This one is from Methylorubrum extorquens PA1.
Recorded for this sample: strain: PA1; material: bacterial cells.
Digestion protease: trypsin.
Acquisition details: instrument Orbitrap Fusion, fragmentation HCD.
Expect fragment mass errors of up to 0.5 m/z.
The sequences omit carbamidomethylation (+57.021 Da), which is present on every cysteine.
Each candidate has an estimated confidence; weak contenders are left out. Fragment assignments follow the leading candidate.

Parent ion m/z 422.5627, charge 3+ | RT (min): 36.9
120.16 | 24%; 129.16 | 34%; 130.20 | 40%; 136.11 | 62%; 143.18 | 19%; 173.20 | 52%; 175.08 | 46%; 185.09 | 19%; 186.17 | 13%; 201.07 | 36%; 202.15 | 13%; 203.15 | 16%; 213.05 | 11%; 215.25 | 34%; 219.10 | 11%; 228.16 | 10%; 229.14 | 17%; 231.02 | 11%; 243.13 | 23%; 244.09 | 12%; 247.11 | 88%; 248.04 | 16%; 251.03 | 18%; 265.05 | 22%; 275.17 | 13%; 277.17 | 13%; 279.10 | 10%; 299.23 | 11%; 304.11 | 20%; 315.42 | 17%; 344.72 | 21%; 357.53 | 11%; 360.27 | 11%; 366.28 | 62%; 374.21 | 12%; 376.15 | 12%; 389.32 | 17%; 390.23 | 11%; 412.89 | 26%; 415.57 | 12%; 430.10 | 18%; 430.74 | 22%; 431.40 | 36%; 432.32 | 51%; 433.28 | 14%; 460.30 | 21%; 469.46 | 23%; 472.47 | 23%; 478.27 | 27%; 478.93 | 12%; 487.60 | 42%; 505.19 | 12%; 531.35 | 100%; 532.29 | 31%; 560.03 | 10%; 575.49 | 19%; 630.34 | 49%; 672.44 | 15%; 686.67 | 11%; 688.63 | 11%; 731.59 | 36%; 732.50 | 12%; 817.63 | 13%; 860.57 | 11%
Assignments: 175.08: y_1 +R | 304.11: y_2 +E | 432.32: y_3 +K | 531.35: y_4 +V | 630.34: y_5 +V | 731.59: y_6 +T | 366.28: y_6 2+ | 860.57: y_7 +E | 430.74: y_7 2+ | 487.60: y_8 2+ +L | 275.17: b_2-H2O | 265.05: a_2 | 136.11: immonium Y | 433.28: y_3 isotope | 532.29: y_4 isotope | 732.50: y_6 isotope
Candidate: EYLETVVKER
Confidence: near certain, 99%
Alternative assignments: none
Chemical formula: C56H92N14O19
Theoretical neutral mass: 1264.6663 Da
Mass error: -0.0 ppm
Intensity explained: 38%
Bonds covered: 8 of 9
Neutral mass: 1264.666 Da
Order not fixed by the main ion series: E1-Y2